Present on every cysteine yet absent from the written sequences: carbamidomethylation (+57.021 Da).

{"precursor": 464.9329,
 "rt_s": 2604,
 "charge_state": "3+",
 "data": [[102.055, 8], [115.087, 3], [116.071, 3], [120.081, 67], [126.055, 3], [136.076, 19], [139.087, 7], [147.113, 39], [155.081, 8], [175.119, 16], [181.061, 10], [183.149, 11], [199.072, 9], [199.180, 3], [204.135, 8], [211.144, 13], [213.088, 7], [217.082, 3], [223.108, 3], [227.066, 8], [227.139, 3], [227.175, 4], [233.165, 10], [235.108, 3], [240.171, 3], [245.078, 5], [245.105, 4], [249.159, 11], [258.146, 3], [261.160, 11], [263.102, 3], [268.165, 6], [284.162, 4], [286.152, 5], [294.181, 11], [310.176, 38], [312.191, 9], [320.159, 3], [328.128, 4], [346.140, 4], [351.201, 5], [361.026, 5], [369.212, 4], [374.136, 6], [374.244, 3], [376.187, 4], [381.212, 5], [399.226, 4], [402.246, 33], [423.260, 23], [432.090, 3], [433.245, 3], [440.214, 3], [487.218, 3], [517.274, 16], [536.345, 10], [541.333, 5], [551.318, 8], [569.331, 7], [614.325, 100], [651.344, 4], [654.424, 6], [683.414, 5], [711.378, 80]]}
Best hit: PLTSLGLPPDVQR (99%)
Modifications: none; Formula: C62H105N17O19; Theoretical neutral mass: 1391.7773 Da; Precursor error: -0.3 ppm; Share of listed intensity explained: 47%; Backbone bonds with an ion: 9 of 12; Order not fixed by the main ion series: P1-L2, L5-G6, V11-Q12
What each peak is:
175.119  y1
183.149  a2
211.144  b2
213.088  internal PD
258.146  internal SLG
268.165  internal GLP
286.152  y2-NH3
294.181  b3-H2O
312.191  b3
381.212  b4-H2O
399.226  b4
402.246  y3
440.214  internal PDVQ
517.274  y4
541.333  a6
551.318  b6-H2O
569.331  b6
614.325  y5
711.378  y6

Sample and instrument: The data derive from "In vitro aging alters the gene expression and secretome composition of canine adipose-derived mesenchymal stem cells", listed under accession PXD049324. Sample: Canis lupus familiaris. The study asks how in vitro aging (serial passaging) of canine adipose-derived mesenchymal stem cells changes their gene expression and secretome. Conditioned serum-free medium was collected from cells of six donors at passages 3 and 6 and analysed by LC-MS/MS proteomics. Sample details: strain: adipose-derived mesenchymal stem cells; material: secretome (conditioned culture medium); health: healthy donor; medium: serum-free DMEM low glucose, 48 h; extract: TCA/deoxycholate protein precipitation, trypsin digest. The peptides come from proteins digested with trypsin. The peptides were measured on Q Exactive Plus.